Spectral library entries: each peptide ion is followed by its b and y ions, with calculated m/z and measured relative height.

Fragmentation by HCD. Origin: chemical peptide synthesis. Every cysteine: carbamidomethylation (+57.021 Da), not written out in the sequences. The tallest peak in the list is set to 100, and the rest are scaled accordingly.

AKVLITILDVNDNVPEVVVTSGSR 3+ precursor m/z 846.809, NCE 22
175.119 1 y1
200.139 3 b2
262.151 1 y2
319.172 3 y3
406.204 4 y4
412.292 1 b4
507.252 9 y5
515.780 100 y10²⁺
525.376 6 b5
565.314 4 y11²⁺
606.321 11 y6
626.424 2 b6
648.382 4 b12²⁺
705.389 25 y7
705.404 25 b13²⁺
736.871 1 y14²⁺
739.508 4 b7
754.938 29 b14²⁺
803.464 1 b15²⁺
804.457 6 y8
852.592 4 b8
867.985 1 b16²⁺
900.460 2 y17²⁺
917.520 2 b17²⁺
933.500 3 y9
967.054 2 b18²⁺
1007.526 1 y19²⁺
1030.553 91 y10
1066.687 3 b10
1067.112 1 b20²⁺
1129.621 2 y11
1180.730 1 b11
1295.757 1 b12
1358.691 1 y13
1409.800 3 b13
1508.868 21 b14

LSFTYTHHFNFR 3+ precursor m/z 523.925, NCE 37
175.119 22 y1
201.123 25 b2
322.187 11 y2
360.682 15 y5²⁺
429.212 28 y6²⁺
436.230 14 y3
479.736 11 y7²⁺
561.267 15 y8²⁺
583.299 52 y4
611.791 19 y9²⁺
612.303 15 b5
685.325 8 y10²⁺
720.358 100 y5
728.841 12 y11²⁺
857.417 41 y6
958.464 34 y7
1121.528 18 y8
1222.575 8 y9

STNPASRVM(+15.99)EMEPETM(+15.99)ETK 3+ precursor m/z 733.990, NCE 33
147.113 15 y1
189.087 23 b2
248.160 20 y2
303.130 7 b3
377.203 4 y3
426.194 34 y7²⁺
524.238 17 y4
625.286 18 y5
754.329 10 y6
821.860 2 y13²⁺
851.382 76 y7
865.376 11 y14²⁺
900.894 18 y15²⁺
949.421 100 y16²⁺
980.424 10 y8
1006.442 19 y17²⁺

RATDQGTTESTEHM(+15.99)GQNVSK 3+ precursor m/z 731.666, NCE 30
147.113 3 y1
234.145 9 y2
286.643 1 b5²⁺
333.213 1 y3
444.220 6 b4
447.256 2 y4
458.719 5 y8²⁺
480.723 1 b9²⁺
524.239 1 b10²⁺
572.279 1 b5
573.764 1 y10²⁺
617.280 3 y11²⁺
629.300 1 b6
632.336 4 y6
639.284 1 b12²⁺
707.813 5 b13²⁺
730.348 3 b7
732.325 100 y13²⁺
779.372 3 y7
781.331 3 b14²⁺
809.842 1 b15²⁺
831.396 2 b8
873.871 2 b16²⁺
875.389 1 y16²⁺
916.431 3 y8
930.892 6 b17²⁺
960.438 3 b9
980.427 4 b18²⁺
983.426 1 y18²⁺
1023.943 2 b19²⁺
1045.473 1 y9
1047.470 1 b10
1146.521 1 y10
1233.553 1 y11
1277.560 4 b12

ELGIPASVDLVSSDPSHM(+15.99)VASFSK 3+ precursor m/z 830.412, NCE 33
147.113 6 y1
234.145 12 y2
243.134 28 b2
300.155 100 b3
381.213 9 y3
413.239 8 b4
461.726 3 y8²⁺
468.245 17 y4
505.242 1 y9²⁺
539.282 11 y5
553.769 10 y10²⁺
638.351 7 y6
654.798 1 y12²⁺
668.361 1 b7
698.314 6 y13²⁺
747.848 3 y14²⁺
785.386 6 y7
804.390 4 y15²⁺
861.904 5 y16²⁺
911.438 2 y17²⁺
922.445 4 y8
954.954 7 y18²⁺
990.473 3 y19²⁺
1009.477 2 y9
1038.999 26 y20²⁺
1106.530 26 y10
1181.641 2 b12
1221.557 4 y11
1308.589 7 y12
1395.621 21 y13
1494.689 8 y14
1607.773 3 y15
1722.800 4 y16